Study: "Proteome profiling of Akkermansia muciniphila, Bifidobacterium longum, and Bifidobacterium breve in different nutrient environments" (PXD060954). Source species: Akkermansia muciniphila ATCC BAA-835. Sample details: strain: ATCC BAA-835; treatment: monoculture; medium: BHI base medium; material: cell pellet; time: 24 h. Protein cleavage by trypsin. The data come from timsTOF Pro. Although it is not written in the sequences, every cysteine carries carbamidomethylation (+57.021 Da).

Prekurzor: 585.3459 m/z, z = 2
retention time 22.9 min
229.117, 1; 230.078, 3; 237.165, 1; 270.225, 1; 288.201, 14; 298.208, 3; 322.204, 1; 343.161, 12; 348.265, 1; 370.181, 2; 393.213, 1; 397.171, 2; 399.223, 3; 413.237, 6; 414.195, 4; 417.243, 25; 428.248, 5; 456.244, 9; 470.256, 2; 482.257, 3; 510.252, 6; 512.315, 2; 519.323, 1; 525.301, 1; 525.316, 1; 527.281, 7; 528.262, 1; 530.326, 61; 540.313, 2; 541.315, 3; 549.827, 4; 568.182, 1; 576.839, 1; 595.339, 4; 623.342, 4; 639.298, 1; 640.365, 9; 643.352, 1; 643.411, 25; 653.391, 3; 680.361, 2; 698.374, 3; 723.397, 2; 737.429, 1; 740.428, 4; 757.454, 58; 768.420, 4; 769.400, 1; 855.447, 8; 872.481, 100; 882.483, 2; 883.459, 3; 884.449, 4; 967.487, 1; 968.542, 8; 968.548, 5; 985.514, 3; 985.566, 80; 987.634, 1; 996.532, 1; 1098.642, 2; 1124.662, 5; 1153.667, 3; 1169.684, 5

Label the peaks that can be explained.
288.201 y2
417.243 y3
530.326 y4
643.411 y5
322.204 y5^2
757.454 y6
872.481 y7
985.566 y8
1098.642 y9
549.827 y9^2
298.208 b3
413.237 b4
527.281 b5
640.365 b6
882.483 b8
512.315 y4-18
740.428 y6-17
855.447 y7-17
968.542 y8-17
541.315 y9-17^2
510.252 b5-17
623.342 b6-17
576.839 prec-17^2
1169.684 prec
229.117 internal ID
230.078 internal DN
343.161 internal IDN
456.244 internal IIDN
470.256 internal NLLE

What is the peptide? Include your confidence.
AIIDNLLEIR, near certain, 99%

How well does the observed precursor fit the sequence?
The calculated m/z equals 585.3481; accordingly, the error equals -3.7 ppm.

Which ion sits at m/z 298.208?
m/z 298.208 is b3: the first 3 residues (AII), charge 1+.

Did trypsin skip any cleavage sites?
Count: 0.

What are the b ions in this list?
b3, b4, b5, b6 and b8.